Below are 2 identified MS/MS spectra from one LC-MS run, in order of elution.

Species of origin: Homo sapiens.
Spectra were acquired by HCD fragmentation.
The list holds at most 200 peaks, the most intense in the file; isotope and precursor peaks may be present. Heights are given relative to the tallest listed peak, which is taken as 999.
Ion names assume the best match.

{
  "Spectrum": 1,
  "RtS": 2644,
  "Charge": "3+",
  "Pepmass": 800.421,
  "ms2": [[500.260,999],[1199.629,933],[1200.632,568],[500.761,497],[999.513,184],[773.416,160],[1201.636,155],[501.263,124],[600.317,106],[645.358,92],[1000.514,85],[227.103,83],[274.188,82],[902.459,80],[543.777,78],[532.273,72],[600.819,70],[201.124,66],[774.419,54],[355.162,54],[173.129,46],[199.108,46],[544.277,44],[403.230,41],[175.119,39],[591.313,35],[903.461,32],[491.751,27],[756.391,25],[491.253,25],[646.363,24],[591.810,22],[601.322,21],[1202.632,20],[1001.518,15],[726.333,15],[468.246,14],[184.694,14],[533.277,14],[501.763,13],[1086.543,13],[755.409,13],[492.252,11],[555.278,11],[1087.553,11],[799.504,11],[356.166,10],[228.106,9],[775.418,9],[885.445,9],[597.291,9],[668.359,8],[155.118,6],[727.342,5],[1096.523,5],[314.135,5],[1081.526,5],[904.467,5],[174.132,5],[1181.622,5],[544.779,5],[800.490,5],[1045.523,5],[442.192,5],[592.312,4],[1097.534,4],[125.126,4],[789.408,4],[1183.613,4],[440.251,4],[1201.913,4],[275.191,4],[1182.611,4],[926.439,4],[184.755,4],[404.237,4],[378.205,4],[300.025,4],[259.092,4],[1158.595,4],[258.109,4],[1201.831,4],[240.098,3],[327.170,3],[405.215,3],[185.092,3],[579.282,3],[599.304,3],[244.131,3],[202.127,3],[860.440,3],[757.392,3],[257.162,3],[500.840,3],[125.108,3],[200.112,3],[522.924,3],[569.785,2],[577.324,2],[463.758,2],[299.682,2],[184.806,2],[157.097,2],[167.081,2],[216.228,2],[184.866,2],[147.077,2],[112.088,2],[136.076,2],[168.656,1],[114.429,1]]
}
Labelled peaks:
| m/z | ion |
|---|---|
| 175.119 | y1 |
| 274.188 | y2 |
| 403.230 | y3 |
| 532.273 | y4 |
| 645.358 | y5 |
| 773.416 | y6 |
| 902.459 | y7 |
| 999.513 | y8 |
| 500.260 | y8++ |
| 1086.543 | y9 |
| 543.777 | y9++ |
| 1199.629 | y10 |
| 600.317 | y10++ |
| 257.162 | y2-NH3 |
| 755.409 | y6-H2O |
| 756.391 | y6-NH3 |
| 378.205 | y6-H2O++ |
| 491.253 | y8-H2O++ |
| 491.751 | y8-NH3++ |
| 1181.622 | y10-H2O |
| 591.313 | y10-H2O++ |
| 1183.613 | b10-NH3 |
| 157.097 | int(SP-CO) |
| 167.081 | int(SP-H2O) |
| 173.129 | int(VT-CO) |
| 185.092 | int(SP) |
| 199.108 | int(PE-CO) |
| 201.124 | int(VT) |
| 227.103 | int(PE) |
| 240.098 | int(EQ-H2O) |
| 258.109 | int(EQ) |
| 259.092 | int(EE) |
| 314.135 | int(SPE) |
| 355.162 | int(PEQ) |
| 442.192 | int(SPEQ) |
| 468.246 | int(PEQL) |
| 597.291 | int(PEQLE) |
| 726.333 | int(PEQLEE) |
| 112.088 | Imm-R-NH3 |
| 174.132 | int(VT-CO) 13C |
| 200.112 | int(PE-CO) 13C |
| 202.127 | int(VT) 13C |
| 228.106 | int(PE) 13C |
| 275.191 | y2 13C |
| 356.166 | int(PEQ) 13C |
| 404.237 | y3 13C |
| 492.252 | y8-NH3++ 13C |
| 500.761 | y8++ 13C |
| 501.263 | y8++ 13C2 |
| 501.763 | y8++ 13C3 |
| 533.277 | y4 13C |
| 544.277 | y9++ 13C |
| 544.779 | y9++ 13C2 |
| 591.810 | y10-H2O++ 13C |
| 592.312 | y10-H2O++ 13C2 |
| 600.819 | y10++ 13C |
| 601.322 | y10++ 13C2 |
| 646.363 | y5 13C |
| 727.342 | int(PEQLEE) 13C |
| 757.392 | y6-NH3 13C |
| 774.419 | y6 13C |
| 775.418 | y6 13C2 |
| 903.461 | y7 13C |
| 904.467 | y7 13C2 |
| 1000.514 | y8 13C |
| 1001.518 | y8 13C2 |
| 1087.553 | y9 13C |
| 1200.632 | y10 13C |
| 1201.636 | y10 13C2 |
| 1202.632 | y10 13C3 |
Ranking:
#1 [Carbamyl]-VKIMEVTAERLSPEQLEEVR	very likely
Monoisotopic mass: 2398.2526 Da

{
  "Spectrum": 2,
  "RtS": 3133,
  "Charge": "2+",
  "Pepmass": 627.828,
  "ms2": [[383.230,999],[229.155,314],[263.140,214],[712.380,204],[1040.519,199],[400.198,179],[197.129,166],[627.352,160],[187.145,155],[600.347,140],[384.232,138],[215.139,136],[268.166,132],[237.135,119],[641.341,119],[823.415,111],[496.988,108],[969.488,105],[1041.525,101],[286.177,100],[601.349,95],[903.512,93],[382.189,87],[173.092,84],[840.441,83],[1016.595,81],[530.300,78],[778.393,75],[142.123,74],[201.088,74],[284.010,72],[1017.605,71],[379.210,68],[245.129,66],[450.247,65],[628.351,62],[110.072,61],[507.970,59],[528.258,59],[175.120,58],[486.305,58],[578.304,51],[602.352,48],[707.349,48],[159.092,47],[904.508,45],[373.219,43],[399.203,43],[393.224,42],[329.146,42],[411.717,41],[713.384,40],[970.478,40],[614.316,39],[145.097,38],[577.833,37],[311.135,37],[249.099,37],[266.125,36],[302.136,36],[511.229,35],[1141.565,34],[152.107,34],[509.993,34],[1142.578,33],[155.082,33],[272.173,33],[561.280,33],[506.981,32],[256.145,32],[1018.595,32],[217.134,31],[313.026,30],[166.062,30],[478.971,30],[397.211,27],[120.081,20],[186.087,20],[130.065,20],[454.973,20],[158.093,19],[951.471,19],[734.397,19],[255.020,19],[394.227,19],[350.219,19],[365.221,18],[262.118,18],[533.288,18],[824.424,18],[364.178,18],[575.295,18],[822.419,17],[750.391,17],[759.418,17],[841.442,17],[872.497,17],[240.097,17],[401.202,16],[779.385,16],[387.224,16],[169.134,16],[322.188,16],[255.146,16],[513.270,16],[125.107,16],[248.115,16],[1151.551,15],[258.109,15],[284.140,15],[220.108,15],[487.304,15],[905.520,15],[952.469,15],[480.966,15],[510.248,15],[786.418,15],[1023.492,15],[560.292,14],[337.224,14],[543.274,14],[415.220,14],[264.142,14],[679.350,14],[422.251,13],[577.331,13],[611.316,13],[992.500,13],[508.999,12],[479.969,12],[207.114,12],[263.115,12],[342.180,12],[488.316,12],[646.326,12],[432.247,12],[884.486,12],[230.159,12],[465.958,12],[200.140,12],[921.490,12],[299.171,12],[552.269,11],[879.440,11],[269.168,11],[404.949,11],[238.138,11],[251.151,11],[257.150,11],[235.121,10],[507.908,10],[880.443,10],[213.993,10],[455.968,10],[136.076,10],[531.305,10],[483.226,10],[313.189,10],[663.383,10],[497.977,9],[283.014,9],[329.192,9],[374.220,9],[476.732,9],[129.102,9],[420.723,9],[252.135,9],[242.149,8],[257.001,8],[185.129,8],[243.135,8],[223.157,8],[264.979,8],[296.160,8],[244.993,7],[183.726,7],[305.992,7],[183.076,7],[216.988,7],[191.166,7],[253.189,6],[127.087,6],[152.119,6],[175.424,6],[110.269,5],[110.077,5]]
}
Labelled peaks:
| m/z | ion |
|---|---|
| 263.140 | y2 |
| 400.198 | y3 |
| 528.258 | y4 |
| 641.341 | y5 |
| 712.380 | y6 |
| 840.441 | y7 |
| 420.723 | y7++ |
| 969.488 | y8 |
| 1040.519 | y9 |
| 1141.565 | y10 |
| 215.139 | b2 |
| 286.177 | b3 |
| 415.220 | b4 |
| 543.274 | b5 |
| 614.316 | b6 |
| 245.129 | y2-H2O |
| 382.189 | y3-H2O |
| 510.248 | y4-H2O |
| 511.229 | y4-NH3 |
| 823.415 | y7-NH3 |
| 951.471 | y8-H2O |
| 476.732 | y8-NH3++ |
| 1023.492 | y9-NH3 |
| 197.129 | b2-H2O |
| 268.166 | b3-H2O |
| 397.211 | b4-H2O |
| 187.145 | a2 |
| 387.224 | a4 |
| 302.136 | int(TAE) |
| 311.135 | int(AEQ-H2O) |
| 313.189 | int(QAL) |
| 329.146 | int(AEQ) |
| 379.210 | int(LQH) |
| 450.247 | int(ALQH) |
| 110.072 | Imm-H |
| 120.081 | Imm-F |
| 264.142 | y2 13C |
| 269.168 | b3-H2O 13C |
| 401.202 | y3 13C |
| 713.384 | y6 13C |
| 824.424 | y7-NH3 13C |
| 841.442 | y7 13C |
| 952.469 | y8-H2O 13C |
| 1041.525 | y9 13C |
| 1142.578 | y10 13C |
Ranking:
#1 LTAEQALQHPF	near certain
Monoisotopic mass: 1253.6404 Da